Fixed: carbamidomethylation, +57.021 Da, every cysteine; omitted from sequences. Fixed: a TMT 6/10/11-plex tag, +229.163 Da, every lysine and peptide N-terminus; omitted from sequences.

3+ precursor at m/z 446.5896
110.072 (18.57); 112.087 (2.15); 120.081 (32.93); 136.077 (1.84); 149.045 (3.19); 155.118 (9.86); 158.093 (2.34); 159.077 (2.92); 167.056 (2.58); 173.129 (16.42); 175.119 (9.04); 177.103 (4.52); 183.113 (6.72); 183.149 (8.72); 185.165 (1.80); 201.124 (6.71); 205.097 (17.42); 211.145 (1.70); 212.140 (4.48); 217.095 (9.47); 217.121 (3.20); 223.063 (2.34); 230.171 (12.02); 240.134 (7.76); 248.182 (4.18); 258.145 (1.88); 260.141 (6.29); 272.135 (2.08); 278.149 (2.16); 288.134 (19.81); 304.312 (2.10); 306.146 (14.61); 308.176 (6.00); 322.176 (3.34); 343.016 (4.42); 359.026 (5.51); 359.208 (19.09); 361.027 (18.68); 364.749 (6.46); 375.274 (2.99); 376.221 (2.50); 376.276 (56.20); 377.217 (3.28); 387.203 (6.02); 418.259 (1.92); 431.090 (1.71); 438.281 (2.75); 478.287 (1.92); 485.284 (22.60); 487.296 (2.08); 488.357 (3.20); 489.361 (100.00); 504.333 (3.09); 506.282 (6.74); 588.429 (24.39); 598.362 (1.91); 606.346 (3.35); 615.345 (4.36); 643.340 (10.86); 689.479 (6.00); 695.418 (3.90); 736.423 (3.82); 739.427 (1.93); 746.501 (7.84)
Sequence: EFHPLPVNR (confidence 99%)
Elemental formula: C59[13C]4H97N16[15N]O15
Theoretical neutral mass: 1336.7455 Da
Explained intensity: 26%
Bond coverage: 6 of 8
Protein: FGGY carbohydrate kinase domain-containing protein (Fggy, F1LSP9)
Residues: 126-134
Protein's organism: Rattus norvegicus
Neutral mass: 1336.747 Da
Residues whose order the peaks leave open: P6-N8
Identified fragments:
175.119,y1 +R
485.284,y4 +PVN
598.362,y5 +L
695.418,y6 +P
359.208,b1 +E
506.282,b2 +F
643.340,b3 +H
322.176,b3++
158.093,y1-NH3
272.135,y2-NH3
478.287,a2
615.345,a3
110.072,Imm-H
112.087,Imm-R-NH3
120.081,Imm-F
230.171,whole tag

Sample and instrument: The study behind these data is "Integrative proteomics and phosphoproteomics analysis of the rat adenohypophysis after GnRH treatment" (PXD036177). The sample comes from Rattus norvegicus. Experimental condition: material: adenohypophysis; multiplexed conditions: negative control and GnRH (gonadorelin) treated. Proteins were proteolysed with trypsin. Measured on Q Exactive HF (HCD).